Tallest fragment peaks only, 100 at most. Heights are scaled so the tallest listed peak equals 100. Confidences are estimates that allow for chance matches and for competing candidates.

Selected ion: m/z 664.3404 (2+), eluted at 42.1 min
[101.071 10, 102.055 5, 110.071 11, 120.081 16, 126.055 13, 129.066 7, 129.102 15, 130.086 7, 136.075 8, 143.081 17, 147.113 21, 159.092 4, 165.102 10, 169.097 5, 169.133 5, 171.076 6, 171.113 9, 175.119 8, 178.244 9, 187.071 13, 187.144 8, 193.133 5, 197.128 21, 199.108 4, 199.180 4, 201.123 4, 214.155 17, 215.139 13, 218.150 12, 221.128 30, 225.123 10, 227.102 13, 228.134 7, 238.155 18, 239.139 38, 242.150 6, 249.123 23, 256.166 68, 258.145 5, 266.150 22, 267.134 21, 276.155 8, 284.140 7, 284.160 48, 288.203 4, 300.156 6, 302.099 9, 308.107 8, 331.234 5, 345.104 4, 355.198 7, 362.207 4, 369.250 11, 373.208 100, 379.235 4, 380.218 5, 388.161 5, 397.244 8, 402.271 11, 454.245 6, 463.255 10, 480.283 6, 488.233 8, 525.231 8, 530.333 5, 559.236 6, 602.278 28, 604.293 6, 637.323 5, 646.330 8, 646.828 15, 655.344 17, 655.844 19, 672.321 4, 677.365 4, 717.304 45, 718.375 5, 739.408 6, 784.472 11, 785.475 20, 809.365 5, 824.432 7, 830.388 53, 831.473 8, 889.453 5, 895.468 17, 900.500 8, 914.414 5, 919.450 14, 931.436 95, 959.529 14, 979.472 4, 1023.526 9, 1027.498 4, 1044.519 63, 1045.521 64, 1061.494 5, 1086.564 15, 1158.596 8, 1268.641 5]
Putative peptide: [Acetyl]-QLLTLDNDPEK (0.70); alternatively anything else (0.30)
Measured neutral mass: 1326.666 Da
Peak labels: 101.071 -> imm(Q), 102.055 -> imm(E), 129.102 -> y1-H2O, 130.086 -> y1-NH3, 143.081 -> a1, 147.113 -> y1, 171.076 -> b1, 187.144 -> int LT-CO, 197.128 -> int LT-H2O, 199.108 -> int PE-CO, 215.139 -> int LT, 227.102 -> int PE, 256.166 -> a2, 258.145 -> y2-H2O, 266.150 -> b2-H2O, 267.134 -> b2-NH3, 276.155 -> y2, 284.160 -> b2, 345.104 -> int DND, 355.198 -> y3-H2O, 369.250 -> a3, 373.208 -> y3, 379.235 -> b3-H2O, 380.218 -> b3-NH3, 397.244 -> b3, 480.283 -> b4-H2O, 488.233 -> y4, 602.278 -> y5, 717.304 -> y6, 830.388 -> y7, 914.414 -> y8-NH3, 931.436 -> y8, 1027.498 -> y9-NH3, 1044.519 -> y9, 1045.521 -> y9 13C

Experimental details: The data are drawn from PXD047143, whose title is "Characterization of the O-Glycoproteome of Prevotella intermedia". Source organism: Prevotella intermedia ATCC 25611 = DSM 20706. Enzyme used for proteolysis: trypsin. Run on Orbitrap Fusion Lumos, fragmented with HCD.